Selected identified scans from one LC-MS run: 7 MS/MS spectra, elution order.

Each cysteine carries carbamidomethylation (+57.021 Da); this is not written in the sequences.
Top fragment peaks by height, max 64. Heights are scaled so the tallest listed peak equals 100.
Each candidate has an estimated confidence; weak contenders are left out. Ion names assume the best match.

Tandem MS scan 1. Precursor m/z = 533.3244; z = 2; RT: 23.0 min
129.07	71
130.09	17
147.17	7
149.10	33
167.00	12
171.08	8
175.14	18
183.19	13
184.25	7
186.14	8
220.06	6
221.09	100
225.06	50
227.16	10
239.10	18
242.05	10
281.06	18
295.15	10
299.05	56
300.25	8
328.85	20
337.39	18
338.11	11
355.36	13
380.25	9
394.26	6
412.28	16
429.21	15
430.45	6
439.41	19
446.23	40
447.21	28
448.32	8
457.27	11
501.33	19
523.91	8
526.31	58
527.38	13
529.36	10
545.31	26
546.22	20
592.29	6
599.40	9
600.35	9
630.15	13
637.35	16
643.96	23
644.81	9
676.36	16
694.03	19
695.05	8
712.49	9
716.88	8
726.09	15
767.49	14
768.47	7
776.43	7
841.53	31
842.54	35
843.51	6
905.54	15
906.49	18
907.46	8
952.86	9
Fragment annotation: {"147.17": "y1 +K", "429.21": "y4 +PGK", "526.31": "y5 +P", "767.49": "y7 +IQ", "171.08": "b2 +LG", "299.05": "b3 +Q", "412.28": "b4 +I", "637.35": "b6 +QP", "129.07": "y1-H2O", "281.06": "b3-H2O", "394.26": "b4-H2O", "527.38": "y5 isotope", "768.47": "y7 isotope"}
Candidate peptides: {"LGQIQPPGKK": "99%"}

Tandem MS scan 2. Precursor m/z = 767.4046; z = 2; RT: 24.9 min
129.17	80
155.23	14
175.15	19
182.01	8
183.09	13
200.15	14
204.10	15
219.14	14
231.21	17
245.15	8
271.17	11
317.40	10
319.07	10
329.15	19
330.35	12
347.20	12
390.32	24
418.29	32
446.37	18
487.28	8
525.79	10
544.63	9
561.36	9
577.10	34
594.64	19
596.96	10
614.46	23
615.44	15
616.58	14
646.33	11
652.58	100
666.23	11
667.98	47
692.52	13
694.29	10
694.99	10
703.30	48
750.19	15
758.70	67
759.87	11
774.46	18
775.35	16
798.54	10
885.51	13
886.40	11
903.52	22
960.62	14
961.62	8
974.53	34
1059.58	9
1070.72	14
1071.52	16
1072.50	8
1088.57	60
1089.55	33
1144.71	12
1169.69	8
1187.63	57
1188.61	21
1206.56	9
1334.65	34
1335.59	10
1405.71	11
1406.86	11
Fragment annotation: {"204.10": "y2 +GK", "390.32": "y4 +GE", "774.46": "y7 +LRD", "903.52": "y8 +E", "974.53": "y9 +A", "1088.57": "y10 +N", "1187.63": "y11 +V", "594.64": "y11^2+", "1334.65": "y12 +F", "667.98": "y12^2+", "1405.71": "y13 +A", "703.30": "y13^2+", "200.15": "b2 +KA", "347.20": "b3 +F", "446.37": "b4 +V", "1144.71": "b10", "129.17": "y1-H2O", "487.28": "y5-H2O", "885.51": "y8-H2O", "1071.52": "y10-NH3", "1169.69": "y11-H2O", "183.09": "b2-NH3", "329.15": "b3-H2O", "614.46": "b6-NH3", "418.29": "a4", "758.70": "p-H2O^2+", "1072.50": "y10-NH3 isotope", "1089.55": "y10 isotope", "1188.61": "y11 isotope", "1335.59": "y12 isotope", "1406.86": "y13 isotope"}
Candidate peptides: {"KAFVNAELRDGEGK": "99%"}

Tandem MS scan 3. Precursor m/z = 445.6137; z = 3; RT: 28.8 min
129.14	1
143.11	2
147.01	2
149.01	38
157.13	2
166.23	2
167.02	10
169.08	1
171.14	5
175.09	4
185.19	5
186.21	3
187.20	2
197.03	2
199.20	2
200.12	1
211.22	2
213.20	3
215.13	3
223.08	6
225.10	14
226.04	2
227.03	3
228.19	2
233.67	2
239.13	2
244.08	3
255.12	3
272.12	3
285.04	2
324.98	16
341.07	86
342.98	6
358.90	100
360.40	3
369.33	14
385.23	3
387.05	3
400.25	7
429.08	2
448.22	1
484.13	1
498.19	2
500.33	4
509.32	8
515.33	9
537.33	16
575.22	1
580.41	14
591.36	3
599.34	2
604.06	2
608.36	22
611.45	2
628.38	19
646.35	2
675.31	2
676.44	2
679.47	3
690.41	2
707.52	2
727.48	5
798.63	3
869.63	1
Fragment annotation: {"244.08": "y2 +PK", "400.25": "y3 +R", "515.33": "y4 +D", "628.38": "y5 +I", "727.48": "y6 +V", "369.33": "b3 +RVI", "185.19": "b3^2+", "233.67": "b4^2+ +P", "537.33": "b5 +A", "608.36": "b6 +A", "707.52": "b7 +V", "239.13": "b2-NH3", "591.36": "b6-NH3", "341.07": "a3", "509.32": "a5", "580.41": "a6", "358.90": "b10-H2O^3+ or b10-NH3^3+"}
Candidate peptides: {"RVIPAAVIDRPK": "99%"}

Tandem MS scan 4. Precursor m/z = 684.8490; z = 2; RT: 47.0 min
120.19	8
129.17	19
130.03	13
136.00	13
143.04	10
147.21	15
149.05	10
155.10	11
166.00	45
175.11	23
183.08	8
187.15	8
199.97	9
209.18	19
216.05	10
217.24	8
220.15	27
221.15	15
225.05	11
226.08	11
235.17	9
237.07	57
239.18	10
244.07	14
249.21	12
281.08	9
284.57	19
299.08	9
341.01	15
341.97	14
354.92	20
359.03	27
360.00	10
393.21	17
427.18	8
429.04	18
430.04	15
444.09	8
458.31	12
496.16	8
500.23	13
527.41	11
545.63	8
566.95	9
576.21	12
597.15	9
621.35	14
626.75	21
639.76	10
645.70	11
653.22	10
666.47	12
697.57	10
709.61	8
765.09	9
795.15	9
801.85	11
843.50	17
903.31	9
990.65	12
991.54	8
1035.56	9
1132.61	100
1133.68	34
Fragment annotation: {"175.11": "y1 +R", "393.21": "y3 +FA", "621.35": "y5 +LD", "1035.56": "y9", "1132.61": "y10 +P", "566.95": "y10^2+", "237.07": "b2 +VH", "843.50": "b8-H2O", "209.18": "a2", "120.19": "imm. F", "1133.68": "y10 isotope"}
Candidate peptides: {"VHPGEVELDFAR": "90%"}

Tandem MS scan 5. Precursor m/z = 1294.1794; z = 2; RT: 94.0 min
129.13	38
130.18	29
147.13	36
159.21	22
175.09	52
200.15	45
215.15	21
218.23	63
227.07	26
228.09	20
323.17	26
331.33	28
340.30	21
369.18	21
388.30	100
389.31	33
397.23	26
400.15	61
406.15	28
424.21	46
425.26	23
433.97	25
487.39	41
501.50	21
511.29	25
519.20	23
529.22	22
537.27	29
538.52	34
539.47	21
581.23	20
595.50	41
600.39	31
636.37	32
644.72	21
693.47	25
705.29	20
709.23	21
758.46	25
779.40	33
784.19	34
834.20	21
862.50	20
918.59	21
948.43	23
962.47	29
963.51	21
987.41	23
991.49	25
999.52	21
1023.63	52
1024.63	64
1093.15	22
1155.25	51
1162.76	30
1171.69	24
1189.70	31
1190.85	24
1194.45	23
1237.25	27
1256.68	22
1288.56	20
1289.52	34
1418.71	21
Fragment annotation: {"147.13": "y1 +K", "218.23": "y2 +A", "331.33": "y3 +I", "388.30": "y4 +G", "487.39": "y5 +V", "600.39": "y6 +L", "758.46": "y8 +GT", "1023.63": "y11 +PPA", "948.43": "b8", "1189.70": "b11 +AGI", "1288.56": "b12 +V", "129.13": "y1-H2O", "200.15": "y2-H2O", "529.22": "b4-H2O", "1171.69": "b11-H2O", "991.49": "a9", "389.31": "y4 isotope", "1190.85": "b11 isotope"}
Candidate peptides: {"DRFQNAESAGIVEFPPAGTLVGIAK": "99%"}

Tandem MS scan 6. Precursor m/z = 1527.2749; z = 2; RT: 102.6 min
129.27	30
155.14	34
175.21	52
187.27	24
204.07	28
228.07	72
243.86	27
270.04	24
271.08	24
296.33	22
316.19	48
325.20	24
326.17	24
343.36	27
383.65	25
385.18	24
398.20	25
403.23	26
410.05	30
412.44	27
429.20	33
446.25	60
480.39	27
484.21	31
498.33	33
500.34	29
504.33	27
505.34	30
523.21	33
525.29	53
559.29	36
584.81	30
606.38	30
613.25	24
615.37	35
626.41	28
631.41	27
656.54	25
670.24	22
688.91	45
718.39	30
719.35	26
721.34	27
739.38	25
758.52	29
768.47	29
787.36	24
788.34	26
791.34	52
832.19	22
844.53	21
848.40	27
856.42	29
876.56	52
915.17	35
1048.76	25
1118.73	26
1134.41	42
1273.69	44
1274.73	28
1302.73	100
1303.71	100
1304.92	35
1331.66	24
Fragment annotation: {"175.21": "y1 +R", "504.33": "y4 +SIE", "718.39": "y6 +LT", "876.56": "y8 +SA", "1048.76": "y10 +GD", "1273.69": "y12 +PQ", "791.34": "y15^2+ +PPL", "155.14": "b2-H2O", "525.29": "b6-H2O", "768.47": "b8-H2O", "758.52": "a8", "1274.73": "y12 isotope"}
Candidate peptides: {"TAITGVNEFPNLSEPPLPQGDSALTSIER": "90%"}

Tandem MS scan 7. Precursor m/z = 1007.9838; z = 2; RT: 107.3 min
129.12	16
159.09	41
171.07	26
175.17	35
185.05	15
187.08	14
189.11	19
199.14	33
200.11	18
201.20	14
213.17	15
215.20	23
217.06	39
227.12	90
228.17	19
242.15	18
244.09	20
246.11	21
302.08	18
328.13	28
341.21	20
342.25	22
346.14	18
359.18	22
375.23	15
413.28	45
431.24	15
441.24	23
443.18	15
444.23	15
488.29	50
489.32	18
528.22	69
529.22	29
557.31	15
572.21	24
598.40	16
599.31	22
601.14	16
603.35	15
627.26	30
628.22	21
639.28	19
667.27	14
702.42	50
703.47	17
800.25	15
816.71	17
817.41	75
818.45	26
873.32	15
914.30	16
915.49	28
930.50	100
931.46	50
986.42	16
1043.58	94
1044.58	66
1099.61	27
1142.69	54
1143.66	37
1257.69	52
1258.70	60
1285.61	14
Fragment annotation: {"175.17": "y1 +R", "246.11": "y2 +A", "359.18": "y3 +L", "488.29": "y4 +E", "603.35": "y5 +D", "702.42": "y6 +V", "817.41": "y7 +D", "930.50": "y8 +I", "1043.58": "y9 +I", "1142.69": "y10 +V", "1257.69": "y11 +D", "217.06": "b2 +TD", "346.14": "b3 +E", "443.18": "b4 +P", "572.21": "b5 +E", "873.32": "b7 +WD", "341.21": "y3-H2O", "342.25": "y3-NH3", "199.14": "b2-H2O", "328.13": "b3-H2O", "189.11": "a2", "1285.61": "a11", "159.09": "imm. W", "489.32": "y4 isotope", "703.47": "y6 isotope", "818.45": "y7 isotope", "931.46": "y8 isotope", "1044.58": "y9 isotope", "1143.66": "y10 isotope"}
Candidate peptides: {"TDEPEWDVIIDVDELAR": "99%"}

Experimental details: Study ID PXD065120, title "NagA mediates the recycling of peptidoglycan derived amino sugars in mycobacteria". The sample was taken from Mycolicibacterium smegmatis. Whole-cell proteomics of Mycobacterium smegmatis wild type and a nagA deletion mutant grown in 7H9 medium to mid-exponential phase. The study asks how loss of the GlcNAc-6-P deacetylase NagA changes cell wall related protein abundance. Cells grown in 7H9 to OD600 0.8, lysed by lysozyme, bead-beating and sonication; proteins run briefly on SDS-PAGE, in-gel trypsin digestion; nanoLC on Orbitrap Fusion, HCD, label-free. The sample: material: whole cells; medium: Middlebrook 7H9; time: mid-exponential phase (OD600 0.8); genotype: nagA deletion mutant. The peptides result from digestion with trypsin. Mass spectrometer used: Orbitrap Fusion. MS2 resolution: low (0.5 m/z tolerance).